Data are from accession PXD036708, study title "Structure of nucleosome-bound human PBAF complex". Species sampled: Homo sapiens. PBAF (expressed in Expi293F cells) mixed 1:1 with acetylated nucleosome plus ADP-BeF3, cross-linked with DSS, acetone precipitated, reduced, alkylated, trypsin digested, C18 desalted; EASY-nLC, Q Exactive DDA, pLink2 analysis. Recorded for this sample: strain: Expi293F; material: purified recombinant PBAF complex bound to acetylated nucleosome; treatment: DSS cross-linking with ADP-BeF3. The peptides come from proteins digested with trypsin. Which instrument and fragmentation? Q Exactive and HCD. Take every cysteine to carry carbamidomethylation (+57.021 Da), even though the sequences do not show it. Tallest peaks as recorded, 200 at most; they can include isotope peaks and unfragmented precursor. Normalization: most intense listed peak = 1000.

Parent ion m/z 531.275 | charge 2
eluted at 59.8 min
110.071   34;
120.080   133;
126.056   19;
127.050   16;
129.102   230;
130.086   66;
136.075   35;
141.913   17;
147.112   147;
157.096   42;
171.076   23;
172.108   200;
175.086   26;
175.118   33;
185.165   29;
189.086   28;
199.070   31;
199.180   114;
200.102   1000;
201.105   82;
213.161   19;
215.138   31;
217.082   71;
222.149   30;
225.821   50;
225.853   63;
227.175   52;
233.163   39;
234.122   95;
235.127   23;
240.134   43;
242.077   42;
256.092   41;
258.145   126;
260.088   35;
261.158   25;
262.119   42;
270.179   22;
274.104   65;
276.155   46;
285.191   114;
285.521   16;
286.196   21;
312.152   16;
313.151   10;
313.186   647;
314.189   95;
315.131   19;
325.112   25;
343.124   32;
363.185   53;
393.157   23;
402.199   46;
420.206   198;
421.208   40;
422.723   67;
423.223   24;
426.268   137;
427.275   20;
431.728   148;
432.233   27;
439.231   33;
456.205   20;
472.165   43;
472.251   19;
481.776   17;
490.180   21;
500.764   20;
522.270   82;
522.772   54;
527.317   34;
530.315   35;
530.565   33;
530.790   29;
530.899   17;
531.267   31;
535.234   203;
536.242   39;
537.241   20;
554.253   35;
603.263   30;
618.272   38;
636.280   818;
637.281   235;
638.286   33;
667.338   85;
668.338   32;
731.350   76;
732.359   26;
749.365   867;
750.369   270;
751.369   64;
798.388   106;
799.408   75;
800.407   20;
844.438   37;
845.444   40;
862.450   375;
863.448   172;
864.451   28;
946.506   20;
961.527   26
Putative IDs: {"(+43.01)-GVLLTDGSEK": "strong"}
Mods: carbamylation on the N-terminus
Formula: C44H76N12O18
Explained intensity: 82%
Protein: SWI/SNF-related matrix-associated actin-dependent regulator of chromatin subfamily A member 4 (SMARCA4, P51532)
Peak assignments: y(1) (147.112), y(2) (276.155), y(3) (363.185), y(4) (420.206), y(5) (535.234), y(6) (636.280), y(7) (749.365), y(8) (862.450), y(8)++ (431.728), b(2) (200.102), b(3) (313.186), b(4) (426.268), b(5) (527.317), y(1)-H2O (129.102), y(1)-NH3 (130.086), y(2)-H2O (258.145), y(4)-H2O (402.199), y(6)-H2O (618.272), y(7)-H2O (731.350), y(8)-H2O (844.438), y(8)-H2O++ (422.723), a(2) (172.108), a(3) (285.191), precursor-H2O++ (522.270), internal-VL-CO (185.165), internal-TD-CO (189.086), internal-TD-H2O (199.070), internal-LL-CO (199.180), internal-VL (213.161), internal-LT (215.138), internal-TD (217.082), internal-LL (227.175), internal-DGS-H2O (242.077), internal-TDG-H2O (256.092), internal-DGS (260.088), internal-TDG (274.104), b(2) isotope (201.105), a(3) isotope (286.196), b(3) isotope (314.189), y(4) isotope (421.208), y(8)-H2O++ isotope (423.223), b(4) isotope (427.275), y(8)++ isotope (432.233), precursor-H2O++ isotope (522.772), y(5) isotope (536.242), y(5) 2nd isotope (537.241), y(6) isotope (637.281), y(6) 2nd isotope (638.286), y(7)-H2O isotope (732.359), y(7) isotope (750.369), y(7) 2nd isotope (751.369), y(8)-H2O isotope (845.444), y(8) isotope (863.448), y(8) 2nd isotope (864.451)